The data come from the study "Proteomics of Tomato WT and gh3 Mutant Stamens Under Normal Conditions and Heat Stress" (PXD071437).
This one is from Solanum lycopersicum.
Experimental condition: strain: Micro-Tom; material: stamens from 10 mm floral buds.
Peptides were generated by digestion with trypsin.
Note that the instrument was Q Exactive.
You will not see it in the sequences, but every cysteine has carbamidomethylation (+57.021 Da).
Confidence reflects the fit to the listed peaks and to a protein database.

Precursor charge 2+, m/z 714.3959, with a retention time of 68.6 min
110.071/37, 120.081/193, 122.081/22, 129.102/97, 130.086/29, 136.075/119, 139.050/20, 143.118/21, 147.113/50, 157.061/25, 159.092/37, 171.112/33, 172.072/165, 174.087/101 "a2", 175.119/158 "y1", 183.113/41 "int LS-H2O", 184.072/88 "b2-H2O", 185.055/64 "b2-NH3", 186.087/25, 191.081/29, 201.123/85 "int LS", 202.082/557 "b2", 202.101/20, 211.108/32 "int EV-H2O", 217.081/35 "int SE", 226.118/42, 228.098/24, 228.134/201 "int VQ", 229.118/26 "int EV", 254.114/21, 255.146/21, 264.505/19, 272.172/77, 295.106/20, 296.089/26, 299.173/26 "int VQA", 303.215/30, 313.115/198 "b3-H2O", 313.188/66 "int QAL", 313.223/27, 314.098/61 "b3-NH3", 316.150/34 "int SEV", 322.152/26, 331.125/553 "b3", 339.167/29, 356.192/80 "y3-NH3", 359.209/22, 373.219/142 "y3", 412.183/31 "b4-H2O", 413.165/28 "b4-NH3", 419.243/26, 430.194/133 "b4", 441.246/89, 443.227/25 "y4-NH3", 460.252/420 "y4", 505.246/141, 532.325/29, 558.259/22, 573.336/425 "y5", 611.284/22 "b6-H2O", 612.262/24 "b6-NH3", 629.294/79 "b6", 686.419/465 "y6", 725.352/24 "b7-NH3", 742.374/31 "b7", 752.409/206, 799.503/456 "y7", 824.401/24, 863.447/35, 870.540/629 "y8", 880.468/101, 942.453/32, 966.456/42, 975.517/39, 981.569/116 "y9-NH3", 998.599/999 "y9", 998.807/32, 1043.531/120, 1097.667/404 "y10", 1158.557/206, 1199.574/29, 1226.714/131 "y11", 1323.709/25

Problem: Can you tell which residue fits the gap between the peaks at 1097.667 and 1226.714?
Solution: They sit 129.047 apart, and that matches glutamate (E) (residue mass 129.043).

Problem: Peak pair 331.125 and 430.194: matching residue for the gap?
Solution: Between the peaks lies a gap of 99.069, matching valine (V), for which the residue mass is 99.068.

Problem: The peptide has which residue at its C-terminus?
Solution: Arginine, written R.

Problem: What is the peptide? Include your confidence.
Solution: NSEVQALILSPTR (prob. 98%)
Probable co-eluting peptide: GNVDYQGYIFPR/2 at m/z 714.85, with 172.072: b2 | 272.172: y2 | 419.243: y3 | 532.325: y4 | 752.409: y6 | 880.468: y7 | 1043.531: y8 | 1158.557: y9